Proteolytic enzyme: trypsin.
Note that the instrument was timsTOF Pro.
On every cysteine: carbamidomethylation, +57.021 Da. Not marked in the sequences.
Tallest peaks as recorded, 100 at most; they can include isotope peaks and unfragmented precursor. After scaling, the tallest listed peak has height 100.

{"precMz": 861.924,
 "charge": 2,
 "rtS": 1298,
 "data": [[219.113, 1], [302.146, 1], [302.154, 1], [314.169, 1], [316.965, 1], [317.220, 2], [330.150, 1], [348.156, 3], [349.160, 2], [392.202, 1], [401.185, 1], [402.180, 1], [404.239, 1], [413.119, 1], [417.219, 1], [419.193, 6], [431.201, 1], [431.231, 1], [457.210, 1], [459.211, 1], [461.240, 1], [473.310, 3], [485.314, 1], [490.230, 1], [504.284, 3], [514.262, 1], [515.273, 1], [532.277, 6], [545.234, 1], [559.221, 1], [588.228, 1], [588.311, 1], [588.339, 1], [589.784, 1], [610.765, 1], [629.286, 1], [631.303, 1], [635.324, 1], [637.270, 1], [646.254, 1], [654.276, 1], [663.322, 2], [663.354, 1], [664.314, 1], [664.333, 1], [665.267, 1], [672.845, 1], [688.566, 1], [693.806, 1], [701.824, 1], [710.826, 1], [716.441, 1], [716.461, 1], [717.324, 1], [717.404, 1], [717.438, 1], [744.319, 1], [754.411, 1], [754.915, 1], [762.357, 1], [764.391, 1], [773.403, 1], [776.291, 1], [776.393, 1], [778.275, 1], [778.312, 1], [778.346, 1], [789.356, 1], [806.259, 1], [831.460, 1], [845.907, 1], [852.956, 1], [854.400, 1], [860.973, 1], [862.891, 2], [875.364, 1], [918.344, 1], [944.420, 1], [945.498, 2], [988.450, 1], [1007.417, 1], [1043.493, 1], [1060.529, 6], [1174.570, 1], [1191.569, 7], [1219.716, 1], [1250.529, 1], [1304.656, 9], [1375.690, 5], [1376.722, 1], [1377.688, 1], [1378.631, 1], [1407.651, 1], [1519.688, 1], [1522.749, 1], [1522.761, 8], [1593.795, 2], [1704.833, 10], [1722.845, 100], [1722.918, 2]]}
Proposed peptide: EAFALMDNDKDGVIGK 0.99
PTMs: none | Formula: C74H119N19O26S | Matched intensity: 76% | Backbone bonds with an ion: 12 of 15
Marked peaks: y(3) (317.220) | y(5) (473.310) | y(6) (588.339) | y(8) (831.460) | y(9) (945.498) | y(10) (1060.529) | y(11) (1191.569) | y(12) (1304.656) | y(13) (1375.690) | y(14) (1522.761) | y(15) (1593.795) | b(3) (348.156) | b(4) (419.193) | b(5) (532.277) | b(6) (663.322) | b(7) (778.346) | b(9) (1007.417) | b(11) (1250.529) | y(10)-NH3 (1043.493) | b(4)-H2O (401.185) | b(5)-H2O (514.262) | b(8)-NH3 (875.364) | a(5) (504.284) | a(6) (635.324) | precursor (1722.845)